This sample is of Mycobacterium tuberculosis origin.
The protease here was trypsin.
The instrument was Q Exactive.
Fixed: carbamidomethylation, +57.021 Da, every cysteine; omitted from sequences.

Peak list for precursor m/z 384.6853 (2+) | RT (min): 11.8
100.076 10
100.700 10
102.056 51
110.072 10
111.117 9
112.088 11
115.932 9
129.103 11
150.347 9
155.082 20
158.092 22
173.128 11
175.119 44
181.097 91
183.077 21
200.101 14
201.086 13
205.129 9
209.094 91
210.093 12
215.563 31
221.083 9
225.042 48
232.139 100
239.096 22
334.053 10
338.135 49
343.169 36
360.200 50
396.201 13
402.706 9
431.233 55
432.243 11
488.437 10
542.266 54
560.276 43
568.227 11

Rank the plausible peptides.
(pyro)-QPEAQGR, confident, 99%

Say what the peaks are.
imm. E (102.056); imm. R-NH3 (112.088); y1-NH3 (158.092); y1 (175.119); a2 (181.097); internal EA-H2O (183.077); internal AQ (200.101); internal EA (201.086); b2 (209.094); y2 (232.139); b3 (338.135); y3-NH3 (343.169); y3 (360.200); y4 (431.233); y5-H2O (542.266); y5 (560.276)

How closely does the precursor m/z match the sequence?
That is an error of -0.2 ppm, since the calculated m/z is 384.6854.

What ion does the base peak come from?
At m/z 232.139: y2, corresponding to the last 2 residues (GR), charge 1+.

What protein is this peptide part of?
ATP synthase subunit c (atpE, P9WPS1), residues 42 to 48.